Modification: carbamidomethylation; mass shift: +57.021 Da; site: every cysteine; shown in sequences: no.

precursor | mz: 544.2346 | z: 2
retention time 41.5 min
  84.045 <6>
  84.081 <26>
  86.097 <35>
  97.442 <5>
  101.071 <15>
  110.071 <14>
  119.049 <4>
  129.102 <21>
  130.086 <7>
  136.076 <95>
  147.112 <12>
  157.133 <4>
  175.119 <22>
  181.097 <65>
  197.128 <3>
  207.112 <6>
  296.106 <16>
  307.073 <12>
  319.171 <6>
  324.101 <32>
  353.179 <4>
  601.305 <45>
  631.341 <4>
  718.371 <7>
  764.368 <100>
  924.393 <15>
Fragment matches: 175.12 [y1], 319.17 [y3], 601.31 [y6], 764.37 [y7], 924.39 [y8], 324.10 [b2], 296.11 [a2], 84.05 [immonium Q-17], 101.07 [immonium Q], 136.08 [immonium Y]
Matches: {"YCYGPQGSR": "almost certain, 99%"}
PTMs: only the fixed ones; Chemical formula: C46H66N14O15S; Calculated mass: 1086.4553 Da; Precursor mass error: -0.6 ppm; Matched intensity: 61%; Bond coverage: 5 of 8; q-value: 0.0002; Taxon: Mus musculus; Measured neutral mass: 1086.455 Da

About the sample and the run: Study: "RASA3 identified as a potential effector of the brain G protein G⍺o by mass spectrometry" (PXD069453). In terms of species, the sample is from Mus musculus. Sample details: material: whole brain lysate immunoprecipitate; treatment: control IgG IP; extract: gel plug in-gel tryptic digest. The proteins were cleaved with trypsin. The instrument in this experiment was Q Exactive Plus.